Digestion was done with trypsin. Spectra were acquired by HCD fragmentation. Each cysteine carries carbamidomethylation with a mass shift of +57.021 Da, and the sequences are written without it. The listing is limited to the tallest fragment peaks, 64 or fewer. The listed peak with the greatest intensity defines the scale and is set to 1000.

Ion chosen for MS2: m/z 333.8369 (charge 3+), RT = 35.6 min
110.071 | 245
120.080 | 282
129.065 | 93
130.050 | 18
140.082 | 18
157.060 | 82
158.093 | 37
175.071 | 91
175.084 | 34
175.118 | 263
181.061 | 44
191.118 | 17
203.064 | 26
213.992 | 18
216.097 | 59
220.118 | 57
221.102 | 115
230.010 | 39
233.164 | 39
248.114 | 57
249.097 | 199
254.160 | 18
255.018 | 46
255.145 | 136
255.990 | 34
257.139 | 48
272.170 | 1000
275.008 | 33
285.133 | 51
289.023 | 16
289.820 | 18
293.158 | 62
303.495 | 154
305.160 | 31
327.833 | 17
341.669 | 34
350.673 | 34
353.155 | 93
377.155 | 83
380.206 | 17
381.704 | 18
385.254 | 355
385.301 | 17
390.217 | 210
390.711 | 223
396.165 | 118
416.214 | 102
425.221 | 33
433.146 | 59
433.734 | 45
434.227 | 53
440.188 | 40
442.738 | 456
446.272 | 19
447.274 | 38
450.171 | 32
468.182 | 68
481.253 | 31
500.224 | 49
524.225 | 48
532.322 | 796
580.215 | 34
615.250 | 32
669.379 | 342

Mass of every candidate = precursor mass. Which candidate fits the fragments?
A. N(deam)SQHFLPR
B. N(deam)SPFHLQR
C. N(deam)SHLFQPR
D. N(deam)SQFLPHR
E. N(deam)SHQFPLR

Option: A; peptide: N(deam)SQHFLPR. Matching b and y ions: 9 for A, 3 for B, 4 for C, 4 for D and 7 for E.

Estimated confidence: 0.99
Peak labels: 272.170 (y2) | 532.322 (y4) | 442.738 (y7²⁺) | 385.254 (y3) | 669.379 (y5) | 120.080 (Imm-F) | 175.118 (y1) | 110.071 (Imm-H) | 390.711 (y6-NH3²⁺) | 255.145 (y2-NH3) | 353.155 (int(SQH)) | 175.071 (a2) | 468.182 (b4) | 216.097 (int(SQ)) | 434.227 (y7-NH3²⁺) | 285.133 (int(HF)) | 500.224 (int(SQHF)) | 257.139 (int(HF-CO)) | 433.734 (y7-H2O²⁺) | 440.188 (a4) | 158.093 (y1-NH3) | 450.171 (b4-H2O) | 615.250 (b5) | 203.064 (b2) | 254.160 (y2-H2O) | 327.833 (parent-H2O³⁺)